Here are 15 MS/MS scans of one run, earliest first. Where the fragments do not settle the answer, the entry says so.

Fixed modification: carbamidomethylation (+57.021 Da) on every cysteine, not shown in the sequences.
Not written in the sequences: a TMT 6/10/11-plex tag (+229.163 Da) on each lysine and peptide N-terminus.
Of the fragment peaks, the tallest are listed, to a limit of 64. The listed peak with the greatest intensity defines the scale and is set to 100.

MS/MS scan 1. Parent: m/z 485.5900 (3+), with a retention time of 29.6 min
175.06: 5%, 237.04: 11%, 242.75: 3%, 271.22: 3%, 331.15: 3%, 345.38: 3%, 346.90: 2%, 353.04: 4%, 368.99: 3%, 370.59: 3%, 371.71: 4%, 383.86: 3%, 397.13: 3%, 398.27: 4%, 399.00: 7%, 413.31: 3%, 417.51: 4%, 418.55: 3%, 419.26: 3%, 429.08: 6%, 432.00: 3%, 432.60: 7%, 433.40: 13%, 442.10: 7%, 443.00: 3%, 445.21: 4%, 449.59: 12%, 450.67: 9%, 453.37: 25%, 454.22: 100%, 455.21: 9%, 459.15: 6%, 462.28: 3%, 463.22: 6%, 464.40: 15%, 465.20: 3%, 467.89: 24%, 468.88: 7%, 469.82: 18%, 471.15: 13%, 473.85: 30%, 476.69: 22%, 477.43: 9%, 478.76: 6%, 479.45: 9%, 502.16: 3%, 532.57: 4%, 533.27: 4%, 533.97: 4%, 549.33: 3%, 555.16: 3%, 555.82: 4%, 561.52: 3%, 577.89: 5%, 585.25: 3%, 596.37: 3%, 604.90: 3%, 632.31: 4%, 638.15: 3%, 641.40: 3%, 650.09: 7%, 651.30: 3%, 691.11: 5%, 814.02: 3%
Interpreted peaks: no assignments
Ranked matches: not identified

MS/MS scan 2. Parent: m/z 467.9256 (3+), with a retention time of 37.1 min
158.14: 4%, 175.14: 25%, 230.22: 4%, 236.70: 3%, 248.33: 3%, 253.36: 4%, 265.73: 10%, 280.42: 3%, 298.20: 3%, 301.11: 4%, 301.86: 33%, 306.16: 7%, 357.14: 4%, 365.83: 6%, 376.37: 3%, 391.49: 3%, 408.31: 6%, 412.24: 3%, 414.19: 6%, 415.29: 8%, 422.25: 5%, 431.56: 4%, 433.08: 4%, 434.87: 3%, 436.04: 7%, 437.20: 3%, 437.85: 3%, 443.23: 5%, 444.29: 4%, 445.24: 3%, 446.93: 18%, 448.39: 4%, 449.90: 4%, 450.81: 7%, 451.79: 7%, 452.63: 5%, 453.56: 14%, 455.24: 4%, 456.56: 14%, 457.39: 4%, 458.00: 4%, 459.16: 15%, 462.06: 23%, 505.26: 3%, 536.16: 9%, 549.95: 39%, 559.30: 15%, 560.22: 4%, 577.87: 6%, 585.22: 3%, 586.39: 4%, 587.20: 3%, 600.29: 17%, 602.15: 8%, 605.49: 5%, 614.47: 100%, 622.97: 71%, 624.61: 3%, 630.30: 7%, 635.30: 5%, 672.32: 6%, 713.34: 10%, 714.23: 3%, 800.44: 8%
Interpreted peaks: y1 at 175.14 | y5 at 559.30 | y6 at 672.32 | y7 at 800.44 | y9^2 at 536.16 | b3 at 602.15 | b3^2 at 301.86 | b8^2 at 549.95 | b9^2 at 614.47 | b4-NH3 at 713.34 | a2 at 459.16 | precursor-H2O^3 at 462.06 | y5 13C at 560.22 | b4-NH3 13C at 714.23
Ranked matches:
* TRDQLSPAER (95%)
Precursor error: -1.8 ppm
Share of listed intensity explained: 47%

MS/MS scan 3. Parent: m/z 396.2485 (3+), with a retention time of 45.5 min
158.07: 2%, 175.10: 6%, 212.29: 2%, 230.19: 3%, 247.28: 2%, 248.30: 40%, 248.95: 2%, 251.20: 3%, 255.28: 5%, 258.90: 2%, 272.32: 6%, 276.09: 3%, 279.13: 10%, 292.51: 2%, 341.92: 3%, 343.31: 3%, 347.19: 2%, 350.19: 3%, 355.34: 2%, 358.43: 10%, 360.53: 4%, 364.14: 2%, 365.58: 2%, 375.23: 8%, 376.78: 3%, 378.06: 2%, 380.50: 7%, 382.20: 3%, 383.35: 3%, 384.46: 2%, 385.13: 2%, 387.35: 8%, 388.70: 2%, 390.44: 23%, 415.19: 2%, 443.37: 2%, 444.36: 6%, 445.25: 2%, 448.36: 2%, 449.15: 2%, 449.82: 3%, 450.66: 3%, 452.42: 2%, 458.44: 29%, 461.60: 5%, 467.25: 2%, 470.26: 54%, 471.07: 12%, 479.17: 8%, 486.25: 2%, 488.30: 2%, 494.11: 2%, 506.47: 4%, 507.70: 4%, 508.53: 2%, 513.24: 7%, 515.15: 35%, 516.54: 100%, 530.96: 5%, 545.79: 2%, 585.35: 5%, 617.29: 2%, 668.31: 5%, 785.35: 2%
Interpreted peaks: no assignments
Ranked matches: none found

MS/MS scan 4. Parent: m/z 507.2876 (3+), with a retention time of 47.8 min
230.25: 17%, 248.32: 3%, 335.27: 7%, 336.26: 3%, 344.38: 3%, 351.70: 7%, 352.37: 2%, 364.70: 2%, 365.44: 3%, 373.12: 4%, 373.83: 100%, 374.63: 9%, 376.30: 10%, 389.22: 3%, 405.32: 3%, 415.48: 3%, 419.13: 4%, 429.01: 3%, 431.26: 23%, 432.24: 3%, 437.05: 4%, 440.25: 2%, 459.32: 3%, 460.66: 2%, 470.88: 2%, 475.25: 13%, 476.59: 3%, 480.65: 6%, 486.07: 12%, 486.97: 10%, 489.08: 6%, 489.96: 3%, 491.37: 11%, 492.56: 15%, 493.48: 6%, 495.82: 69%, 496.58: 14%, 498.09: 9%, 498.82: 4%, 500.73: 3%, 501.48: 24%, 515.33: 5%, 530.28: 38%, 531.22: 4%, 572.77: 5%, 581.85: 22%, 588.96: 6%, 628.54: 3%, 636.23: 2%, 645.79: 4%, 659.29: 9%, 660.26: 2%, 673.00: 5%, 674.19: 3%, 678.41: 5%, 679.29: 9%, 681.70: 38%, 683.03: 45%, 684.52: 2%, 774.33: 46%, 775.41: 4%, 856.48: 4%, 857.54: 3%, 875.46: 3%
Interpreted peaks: y1 at 376.30 | y4^2 at 373.83 | y5^2 at 431.26 | y6^2 at 495.82 | y8^2 at 588.96 | b3 at 530.28 | b4 at 659.29 | b5 at 774.33 | b6 at 875.46 | precursor-H2O^3 at 501.48 | b3 13C at 531.22 | b4 13C at 660.26 | b5 13C at 775.41
Ranked matches:
* NADEDTIRK (95%)
Precursor error: +0.1 ppm
Share of listed intensity explained: 48%

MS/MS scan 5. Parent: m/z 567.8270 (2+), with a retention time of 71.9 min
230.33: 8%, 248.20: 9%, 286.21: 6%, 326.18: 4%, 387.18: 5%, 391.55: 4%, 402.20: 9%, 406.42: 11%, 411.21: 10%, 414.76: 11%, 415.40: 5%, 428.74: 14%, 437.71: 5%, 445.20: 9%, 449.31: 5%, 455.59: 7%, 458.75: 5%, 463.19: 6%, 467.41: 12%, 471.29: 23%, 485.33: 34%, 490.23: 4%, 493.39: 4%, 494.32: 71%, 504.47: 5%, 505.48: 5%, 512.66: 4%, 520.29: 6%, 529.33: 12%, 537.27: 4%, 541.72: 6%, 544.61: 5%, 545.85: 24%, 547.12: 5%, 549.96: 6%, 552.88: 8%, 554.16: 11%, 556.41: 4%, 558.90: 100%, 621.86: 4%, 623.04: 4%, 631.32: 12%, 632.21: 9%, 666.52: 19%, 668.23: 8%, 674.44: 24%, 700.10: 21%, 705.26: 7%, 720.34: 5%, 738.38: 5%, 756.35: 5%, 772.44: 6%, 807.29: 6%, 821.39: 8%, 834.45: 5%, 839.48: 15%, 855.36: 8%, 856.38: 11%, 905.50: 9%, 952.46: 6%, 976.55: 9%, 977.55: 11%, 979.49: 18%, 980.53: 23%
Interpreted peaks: y4 at 467.41 | y6 at 720.34 | y7 at 834.45 | b4 at 668.23 | b6 at 856.38 | b6^2 at 428.74 | b7^2 at 485.33 | y4-H2O at 449.31 | b3-NH3 at 554.16 | b5-NH3 at 738.38 | b6-NH3 at 839.48 | b7-NH3 at 952.46 | a2 at 387.18 | precursor-H2O^2 at 558.90
Ranked matches:
* ANRPSTLF (65%)

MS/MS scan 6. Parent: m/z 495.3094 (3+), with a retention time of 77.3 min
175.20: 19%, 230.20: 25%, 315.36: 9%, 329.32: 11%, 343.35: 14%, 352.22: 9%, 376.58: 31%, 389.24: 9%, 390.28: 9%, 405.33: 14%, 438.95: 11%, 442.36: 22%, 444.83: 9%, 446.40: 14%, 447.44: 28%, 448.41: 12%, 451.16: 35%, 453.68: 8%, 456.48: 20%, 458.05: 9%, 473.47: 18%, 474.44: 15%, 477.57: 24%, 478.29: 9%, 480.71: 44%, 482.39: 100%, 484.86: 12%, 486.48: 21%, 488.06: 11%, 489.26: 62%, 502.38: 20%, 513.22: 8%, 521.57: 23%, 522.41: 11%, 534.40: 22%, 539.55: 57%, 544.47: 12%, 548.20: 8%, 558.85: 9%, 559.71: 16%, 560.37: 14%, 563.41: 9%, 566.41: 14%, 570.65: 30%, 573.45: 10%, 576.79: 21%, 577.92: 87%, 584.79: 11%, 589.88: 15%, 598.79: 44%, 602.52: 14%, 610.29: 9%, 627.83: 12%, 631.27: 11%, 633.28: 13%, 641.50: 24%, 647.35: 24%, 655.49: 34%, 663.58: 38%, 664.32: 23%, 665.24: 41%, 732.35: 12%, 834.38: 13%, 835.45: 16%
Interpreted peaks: y1 at 175.20 | y3 at 389.24 | y4 at 502.38 | y5 at 631.27 | y6 at 732.35 | y7^2 at 444.83 | y8^2 at 473.47 | b1 at 329.32 | b2 at 442.36 | b5^2 at 376.58 | b9^2 at 598.79 | b10^2 at 655.49 | b3 or b8-H2O^2 at 539.55 | precursor-H2O^3 at 489.26
Ranked matches:
* VIPGRTEITIR (95%)
Precursor error: -1.4 ppm
Share of listed intensity explained: 26%

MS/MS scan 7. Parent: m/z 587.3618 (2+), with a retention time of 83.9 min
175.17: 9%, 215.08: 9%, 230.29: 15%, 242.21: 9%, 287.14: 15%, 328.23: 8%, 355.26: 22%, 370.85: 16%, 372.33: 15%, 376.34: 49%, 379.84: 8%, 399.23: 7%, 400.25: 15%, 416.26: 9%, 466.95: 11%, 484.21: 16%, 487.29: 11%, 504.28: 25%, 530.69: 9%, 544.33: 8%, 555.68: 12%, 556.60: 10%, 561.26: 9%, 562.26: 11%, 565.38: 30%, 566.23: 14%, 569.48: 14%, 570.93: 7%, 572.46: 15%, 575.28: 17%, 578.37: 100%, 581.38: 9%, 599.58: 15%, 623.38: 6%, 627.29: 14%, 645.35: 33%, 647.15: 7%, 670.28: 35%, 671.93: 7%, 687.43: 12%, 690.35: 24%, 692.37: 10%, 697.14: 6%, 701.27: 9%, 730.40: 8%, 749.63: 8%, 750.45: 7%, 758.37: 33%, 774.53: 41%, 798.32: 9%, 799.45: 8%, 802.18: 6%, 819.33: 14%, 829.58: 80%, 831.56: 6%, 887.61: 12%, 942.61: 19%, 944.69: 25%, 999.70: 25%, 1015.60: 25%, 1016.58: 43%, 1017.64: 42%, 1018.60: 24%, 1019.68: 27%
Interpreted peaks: y1 at 175.17 | y4 at 416.26 | y7 at 687.43 | y8 at 774.53 | y9 at 887.61 | b1 at 287.14 | b2 at 400.25 | b3 at 487.29 | b4 at 544.33 | b5 at 645.35 | b6 at 758.37 | b7 at 829.58 | b8 at 942.61 | b9 at 999.70 | y2-NH3 at 215.08 | y3-NH3 at 328.23 | y4-NH3 at 399.23 | b5-H2O at 627.29 | a2 at 372.33 | precursor-H2O^2 at 578.37
Ranked matches:
* GLSGTIAIGR (99%)
Precursor error: +0.9 ppm
Share of listed intensity explained: 40%

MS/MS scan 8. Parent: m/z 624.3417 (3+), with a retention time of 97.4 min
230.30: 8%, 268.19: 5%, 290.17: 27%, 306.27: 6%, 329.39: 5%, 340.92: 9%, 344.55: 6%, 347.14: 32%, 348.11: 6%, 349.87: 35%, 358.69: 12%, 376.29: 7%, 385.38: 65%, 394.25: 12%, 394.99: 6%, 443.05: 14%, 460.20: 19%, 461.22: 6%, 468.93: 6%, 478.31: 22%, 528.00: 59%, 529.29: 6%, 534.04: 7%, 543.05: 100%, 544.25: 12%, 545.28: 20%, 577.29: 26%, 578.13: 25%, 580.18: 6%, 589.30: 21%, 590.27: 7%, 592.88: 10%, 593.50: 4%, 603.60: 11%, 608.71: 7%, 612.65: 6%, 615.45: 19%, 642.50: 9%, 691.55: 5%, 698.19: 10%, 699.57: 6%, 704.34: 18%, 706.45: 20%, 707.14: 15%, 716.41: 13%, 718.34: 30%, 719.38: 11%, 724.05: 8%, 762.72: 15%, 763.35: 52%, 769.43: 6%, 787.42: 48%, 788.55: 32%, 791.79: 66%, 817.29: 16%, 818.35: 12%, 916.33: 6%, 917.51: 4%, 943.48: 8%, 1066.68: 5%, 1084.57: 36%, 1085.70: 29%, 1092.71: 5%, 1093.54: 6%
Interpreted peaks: no assignments
Ranked matches: unassigned

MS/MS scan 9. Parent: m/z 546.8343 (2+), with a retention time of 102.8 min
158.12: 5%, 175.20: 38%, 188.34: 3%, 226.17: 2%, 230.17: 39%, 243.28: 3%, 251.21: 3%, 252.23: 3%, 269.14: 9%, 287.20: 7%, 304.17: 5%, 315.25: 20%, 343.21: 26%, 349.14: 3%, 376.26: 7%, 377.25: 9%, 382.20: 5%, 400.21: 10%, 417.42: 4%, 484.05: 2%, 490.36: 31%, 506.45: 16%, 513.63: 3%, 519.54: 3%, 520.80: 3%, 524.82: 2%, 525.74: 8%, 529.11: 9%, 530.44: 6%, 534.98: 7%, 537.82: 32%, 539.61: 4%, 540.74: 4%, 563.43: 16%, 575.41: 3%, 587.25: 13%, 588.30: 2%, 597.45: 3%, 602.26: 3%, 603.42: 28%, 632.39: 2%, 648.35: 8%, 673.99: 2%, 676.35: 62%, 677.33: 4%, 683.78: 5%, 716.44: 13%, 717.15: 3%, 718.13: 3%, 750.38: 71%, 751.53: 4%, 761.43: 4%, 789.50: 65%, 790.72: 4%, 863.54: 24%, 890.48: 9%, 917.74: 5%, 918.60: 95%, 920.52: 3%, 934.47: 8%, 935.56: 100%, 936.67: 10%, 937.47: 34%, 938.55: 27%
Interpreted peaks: no assignments
Ranked matches: unassigned

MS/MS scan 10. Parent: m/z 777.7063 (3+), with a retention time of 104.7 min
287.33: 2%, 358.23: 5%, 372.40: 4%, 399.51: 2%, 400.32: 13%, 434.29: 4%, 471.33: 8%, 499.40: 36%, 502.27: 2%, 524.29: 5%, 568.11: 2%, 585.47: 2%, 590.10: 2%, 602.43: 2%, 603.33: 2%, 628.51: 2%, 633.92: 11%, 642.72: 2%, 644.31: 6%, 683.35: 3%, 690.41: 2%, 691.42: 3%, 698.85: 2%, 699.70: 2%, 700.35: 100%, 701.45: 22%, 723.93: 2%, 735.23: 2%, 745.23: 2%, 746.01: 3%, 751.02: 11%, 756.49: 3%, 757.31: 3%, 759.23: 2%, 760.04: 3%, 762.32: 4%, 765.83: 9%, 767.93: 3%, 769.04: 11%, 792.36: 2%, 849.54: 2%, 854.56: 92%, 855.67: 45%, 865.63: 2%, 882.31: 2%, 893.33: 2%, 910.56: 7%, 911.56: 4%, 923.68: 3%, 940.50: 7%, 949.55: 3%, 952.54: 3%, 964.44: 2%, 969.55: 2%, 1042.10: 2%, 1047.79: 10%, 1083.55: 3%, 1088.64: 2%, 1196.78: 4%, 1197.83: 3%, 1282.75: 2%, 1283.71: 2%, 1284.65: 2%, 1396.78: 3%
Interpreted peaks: y4 at 434.29 | y10 at 1047.79 | y10^2 at 524.29 | y11^2 at 568.11 | b2 at 358.23 | b5 at 792.36 | b6 at 952.54 | b16^2 at 949.55 | y16-H2O^2 at 854.56 | b10-H2O^2 at 633.92 | b16-H2O^2 at 940.50
Ranked matches:
* GAFTWCSGTSPCVGTVSATR (85%)
Precursor error: -0.7 ppm
Share of listed intensity explained: 28%

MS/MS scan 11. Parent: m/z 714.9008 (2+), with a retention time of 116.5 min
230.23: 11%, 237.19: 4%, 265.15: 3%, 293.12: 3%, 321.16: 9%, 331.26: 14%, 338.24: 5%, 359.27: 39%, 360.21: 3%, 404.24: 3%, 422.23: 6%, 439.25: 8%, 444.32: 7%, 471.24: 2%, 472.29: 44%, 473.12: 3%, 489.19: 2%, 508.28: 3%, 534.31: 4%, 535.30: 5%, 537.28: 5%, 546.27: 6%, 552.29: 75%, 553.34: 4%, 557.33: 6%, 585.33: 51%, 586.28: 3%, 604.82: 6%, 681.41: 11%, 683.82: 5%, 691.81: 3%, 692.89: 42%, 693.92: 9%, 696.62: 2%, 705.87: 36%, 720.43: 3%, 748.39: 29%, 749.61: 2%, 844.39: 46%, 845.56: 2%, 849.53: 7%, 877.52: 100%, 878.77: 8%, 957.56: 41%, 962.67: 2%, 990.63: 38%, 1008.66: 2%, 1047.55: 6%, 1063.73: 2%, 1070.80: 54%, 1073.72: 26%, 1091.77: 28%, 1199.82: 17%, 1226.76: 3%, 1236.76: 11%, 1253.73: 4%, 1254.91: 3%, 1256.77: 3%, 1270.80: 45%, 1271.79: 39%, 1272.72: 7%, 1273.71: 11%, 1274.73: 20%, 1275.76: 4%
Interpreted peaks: no assignments
Ranked matches: unidentified

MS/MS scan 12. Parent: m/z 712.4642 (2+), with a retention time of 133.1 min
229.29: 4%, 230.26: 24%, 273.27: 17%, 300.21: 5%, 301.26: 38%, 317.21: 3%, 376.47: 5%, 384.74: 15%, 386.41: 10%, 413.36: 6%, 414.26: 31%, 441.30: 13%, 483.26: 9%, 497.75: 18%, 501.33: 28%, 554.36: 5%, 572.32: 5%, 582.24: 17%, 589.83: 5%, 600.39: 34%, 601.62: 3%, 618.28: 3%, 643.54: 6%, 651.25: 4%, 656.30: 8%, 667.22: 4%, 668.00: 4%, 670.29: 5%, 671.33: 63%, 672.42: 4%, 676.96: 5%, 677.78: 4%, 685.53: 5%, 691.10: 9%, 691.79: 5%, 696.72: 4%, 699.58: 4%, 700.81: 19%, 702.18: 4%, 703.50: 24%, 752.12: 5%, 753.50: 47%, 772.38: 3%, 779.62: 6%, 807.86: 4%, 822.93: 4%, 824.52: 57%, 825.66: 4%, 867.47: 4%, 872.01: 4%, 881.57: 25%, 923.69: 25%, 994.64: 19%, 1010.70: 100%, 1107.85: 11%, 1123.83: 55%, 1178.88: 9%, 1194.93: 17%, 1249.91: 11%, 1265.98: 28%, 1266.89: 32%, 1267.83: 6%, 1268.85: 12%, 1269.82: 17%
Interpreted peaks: y3 at 317.21 | y6 at 572.32 | y7 at 685.53 | b7 at 923.69 | b8 at 994.64 | b9 at 1107.85 | b10 at 1178.88 | b11 at 1249.91 | y2-NH3 at 229.29 | y3-NH3 at 300.21 | y4-NH3 at 413.36 | y6-H2O at 554.36 | a2 at 414.26 | y5 or a3 at 501.33 | precursor-H2O^2 at 703.50
Ranked matches:
* LVSPLLAAIAAR (85%)
Precursor error: +0.9 ppm
Share of listed intensity explained: 19%

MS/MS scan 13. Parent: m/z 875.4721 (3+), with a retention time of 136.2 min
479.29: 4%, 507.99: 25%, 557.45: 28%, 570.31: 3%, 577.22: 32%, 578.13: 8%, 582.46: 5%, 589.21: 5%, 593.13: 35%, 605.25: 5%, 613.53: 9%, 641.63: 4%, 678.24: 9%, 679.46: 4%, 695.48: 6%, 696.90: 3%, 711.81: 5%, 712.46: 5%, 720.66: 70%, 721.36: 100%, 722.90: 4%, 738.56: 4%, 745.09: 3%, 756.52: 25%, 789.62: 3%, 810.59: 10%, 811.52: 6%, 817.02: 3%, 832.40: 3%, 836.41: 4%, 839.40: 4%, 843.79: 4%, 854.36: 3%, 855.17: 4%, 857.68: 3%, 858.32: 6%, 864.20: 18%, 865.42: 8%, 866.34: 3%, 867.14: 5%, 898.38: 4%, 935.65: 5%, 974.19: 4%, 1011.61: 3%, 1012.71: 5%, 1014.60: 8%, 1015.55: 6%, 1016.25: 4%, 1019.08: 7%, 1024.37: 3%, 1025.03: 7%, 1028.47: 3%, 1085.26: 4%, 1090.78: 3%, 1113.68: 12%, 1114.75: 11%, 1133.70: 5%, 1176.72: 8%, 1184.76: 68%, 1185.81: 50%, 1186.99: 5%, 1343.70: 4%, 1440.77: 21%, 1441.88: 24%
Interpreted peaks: no assignments
Ranked matches: unidentified

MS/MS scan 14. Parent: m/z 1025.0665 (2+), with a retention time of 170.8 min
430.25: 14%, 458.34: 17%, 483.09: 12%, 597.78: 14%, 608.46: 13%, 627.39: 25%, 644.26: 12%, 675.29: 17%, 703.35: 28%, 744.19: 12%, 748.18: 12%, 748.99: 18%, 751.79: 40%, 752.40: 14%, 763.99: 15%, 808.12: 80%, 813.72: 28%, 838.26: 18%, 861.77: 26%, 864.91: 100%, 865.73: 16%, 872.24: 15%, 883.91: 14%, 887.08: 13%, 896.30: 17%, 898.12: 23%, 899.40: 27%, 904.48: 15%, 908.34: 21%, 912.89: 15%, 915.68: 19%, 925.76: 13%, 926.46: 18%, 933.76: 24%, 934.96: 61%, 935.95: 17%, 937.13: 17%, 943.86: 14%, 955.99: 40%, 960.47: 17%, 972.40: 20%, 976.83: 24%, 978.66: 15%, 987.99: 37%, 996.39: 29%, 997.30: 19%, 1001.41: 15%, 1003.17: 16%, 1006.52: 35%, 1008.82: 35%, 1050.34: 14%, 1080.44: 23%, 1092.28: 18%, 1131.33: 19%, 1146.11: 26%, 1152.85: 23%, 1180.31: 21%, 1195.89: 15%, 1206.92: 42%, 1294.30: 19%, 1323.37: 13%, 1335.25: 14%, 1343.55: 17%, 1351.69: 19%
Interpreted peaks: no assignments
Ranked matches: none found

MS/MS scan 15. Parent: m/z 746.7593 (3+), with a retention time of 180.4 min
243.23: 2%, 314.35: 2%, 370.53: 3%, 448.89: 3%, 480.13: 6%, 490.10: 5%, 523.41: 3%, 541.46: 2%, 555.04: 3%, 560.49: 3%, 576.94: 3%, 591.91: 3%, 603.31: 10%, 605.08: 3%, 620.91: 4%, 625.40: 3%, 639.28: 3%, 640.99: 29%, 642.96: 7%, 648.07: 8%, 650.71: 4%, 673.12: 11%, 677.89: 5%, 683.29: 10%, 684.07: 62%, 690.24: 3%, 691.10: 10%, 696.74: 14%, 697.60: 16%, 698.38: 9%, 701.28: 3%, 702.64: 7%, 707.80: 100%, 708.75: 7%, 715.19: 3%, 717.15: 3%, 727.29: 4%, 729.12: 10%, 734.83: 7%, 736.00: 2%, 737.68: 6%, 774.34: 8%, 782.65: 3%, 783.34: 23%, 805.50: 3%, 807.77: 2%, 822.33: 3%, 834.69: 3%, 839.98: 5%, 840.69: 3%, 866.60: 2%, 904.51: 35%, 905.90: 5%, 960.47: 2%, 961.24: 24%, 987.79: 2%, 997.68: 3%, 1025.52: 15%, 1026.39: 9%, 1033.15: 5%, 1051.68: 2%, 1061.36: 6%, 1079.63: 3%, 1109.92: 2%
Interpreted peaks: y6 at 673.12 | b3 at 603.31 | b9^2 at 648.07 | b10^2 at 683.29 | b12^2 at 783.34 | b13^2 at 839.98 | b14^2 at 904.51 | b15^2 at 961.24 | b12-H2O^2 at 774.34 | b16^2 or a7 at 1025.52
Ranked matches:
* FLLHTPDQIASILELEAV (98%)
Precursor error: +2.3 ppm
Share of listed intensity explained: 26%

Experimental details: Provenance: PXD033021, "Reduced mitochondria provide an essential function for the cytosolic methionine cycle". The origin of the sample is Paratrimastix pyriformis. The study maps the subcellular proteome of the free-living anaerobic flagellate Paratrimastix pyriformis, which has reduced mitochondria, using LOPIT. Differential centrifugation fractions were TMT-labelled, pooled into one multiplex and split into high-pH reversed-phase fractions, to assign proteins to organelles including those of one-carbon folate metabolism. Recorded for this sample: material: cells; tmt channels: differential centrifugation subcellular fractions (LOPIT). Proteins were digested with trypsin. Spectra from Orbitrap Fusion, fragmentation method CID. Fragment m/z values are accurate only to about 0.5.